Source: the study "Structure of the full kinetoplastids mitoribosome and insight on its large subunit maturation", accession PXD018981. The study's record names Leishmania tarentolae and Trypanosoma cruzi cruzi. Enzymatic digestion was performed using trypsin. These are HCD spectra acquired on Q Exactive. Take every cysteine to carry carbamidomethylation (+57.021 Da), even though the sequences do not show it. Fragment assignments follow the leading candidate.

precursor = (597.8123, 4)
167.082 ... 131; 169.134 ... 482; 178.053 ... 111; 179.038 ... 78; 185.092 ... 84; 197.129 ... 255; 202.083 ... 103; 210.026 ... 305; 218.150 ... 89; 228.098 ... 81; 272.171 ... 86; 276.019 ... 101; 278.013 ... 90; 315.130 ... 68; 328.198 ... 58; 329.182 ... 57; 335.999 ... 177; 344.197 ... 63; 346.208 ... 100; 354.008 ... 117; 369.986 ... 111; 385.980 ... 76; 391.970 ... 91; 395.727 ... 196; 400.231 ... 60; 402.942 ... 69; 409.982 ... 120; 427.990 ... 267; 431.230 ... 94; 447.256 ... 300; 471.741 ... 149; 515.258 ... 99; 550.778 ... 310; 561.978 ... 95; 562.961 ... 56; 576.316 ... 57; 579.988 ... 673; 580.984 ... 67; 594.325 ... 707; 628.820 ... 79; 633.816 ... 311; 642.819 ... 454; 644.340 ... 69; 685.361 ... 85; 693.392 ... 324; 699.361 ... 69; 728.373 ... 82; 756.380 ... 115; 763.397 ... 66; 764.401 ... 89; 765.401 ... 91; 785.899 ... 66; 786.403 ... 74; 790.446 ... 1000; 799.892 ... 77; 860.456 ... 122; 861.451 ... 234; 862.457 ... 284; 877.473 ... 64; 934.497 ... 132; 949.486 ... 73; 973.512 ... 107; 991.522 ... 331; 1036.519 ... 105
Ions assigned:
  218.150 y2 +AK
  346.208 y3 +Q
  447.256 y4 +T
  594.325 y5 +F
  693.392 y6 +V
  790.446 y7 +P
  395.727 y7(2+)
  877.473 y8 +S
  934.497 y9 +G
  991.522 y10 +G
  471.741 b8(2+)
  515.258 b9(2+) +S
  550.778 b10(2+) +A
  642.819 b12(2+) +PS
  699.361 b13(2+) +L
  756.380 b15(2+) +GG
  799.892 b16(2+) +S
  328.198 y3-H2O
  329.182 y3-NH3
  576.316 y5-H2O
  860.456 y8-NH3
  973.512 y10-H2O
  633.816 b12-H2O(2+)
  167.082 int(PS-H2O)
  169.134 int(PV-CO)
  185.092 int(PS)
  197.129 int(PV)
  202.083 int(GGS)
  344.197 int(PVF)
  431.230 int(SPVF)
  644.340 int(PVFTQA)
Top candidate: RSERGQIDSAPSLGGSPVFTQAK [0.99]
Precursor mass error: +0.3 ppm | Intensity explained: 61% | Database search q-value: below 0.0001 | From protein: Uncharacterized protein (LtaPh_2108900, A0A640KGJ5) | Position in protein: 61-83 | Precursor neutral mass: 2387.220 Da | Order taken from the database: R1-D8, P11-S12, A22-K23